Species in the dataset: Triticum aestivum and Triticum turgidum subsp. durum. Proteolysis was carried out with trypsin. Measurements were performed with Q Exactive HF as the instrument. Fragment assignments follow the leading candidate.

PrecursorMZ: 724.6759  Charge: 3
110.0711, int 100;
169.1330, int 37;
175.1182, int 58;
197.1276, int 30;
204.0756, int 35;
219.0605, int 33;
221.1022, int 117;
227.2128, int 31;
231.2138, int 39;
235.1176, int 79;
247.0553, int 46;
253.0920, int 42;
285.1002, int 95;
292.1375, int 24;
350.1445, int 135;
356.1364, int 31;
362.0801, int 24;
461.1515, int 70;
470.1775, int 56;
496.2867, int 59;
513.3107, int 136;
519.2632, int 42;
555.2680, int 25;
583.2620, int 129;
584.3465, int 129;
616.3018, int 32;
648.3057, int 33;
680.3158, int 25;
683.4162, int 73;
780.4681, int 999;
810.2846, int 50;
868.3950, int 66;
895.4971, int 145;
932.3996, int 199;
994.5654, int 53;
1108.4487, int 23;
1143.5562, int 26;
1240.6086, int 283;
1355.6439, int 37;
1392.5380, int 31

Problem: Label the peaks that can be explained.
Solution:
immonium H	110.0711
int PV-CO	169.1330
y1	175.1182
int PV	197.1276
int PC(+45.99)-CO	219.0605
b2-CH4SO	221.1022
int PH	235.1176
int PC(+45.99)	247.0553
int HD	253.0920
b2	285.1002
b5²⁺	292.1375
int PHD	350.1445
b3	356.1364
int DPC(+45.99)	362.0801
int DPC(+45.99)V	461.1515
b4	470.1775
y4-NH3	496.2867
y4	513.3107
b5-CH4SO	519.2632
a5	555.2680
b5	583.2620
y5	584.3465
b6	680.3158
y6	683.4162
y7	780.4681
b8-CH4SO	868.3950
y8	895.4971
b8	932.3996
y9	994.5654
y10	1143.5562
y11	1240.6086
y12	1355.6439
b12	1392.5380

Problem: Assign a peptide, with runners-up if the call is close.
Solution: M(+15.99)HANLPHDPC(+45.99)VDPVAPLQR, high, 98%

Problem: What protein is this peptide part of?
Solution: Beta-amylase (TRITD_4Bv1G206310, A0A9R0TID2, Triticum turgidum), residues 440 to 458 (other genes whose proteins hold it: 7).

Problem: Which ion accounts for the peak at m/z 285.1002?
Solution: The peak at m/z 285.1002 belongs to b2, i.e. the first 2 residues (MH), charge 1+.

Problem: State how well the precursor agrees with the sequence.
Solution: Error -0.7 ppm vs. calculated m/z 724.6764.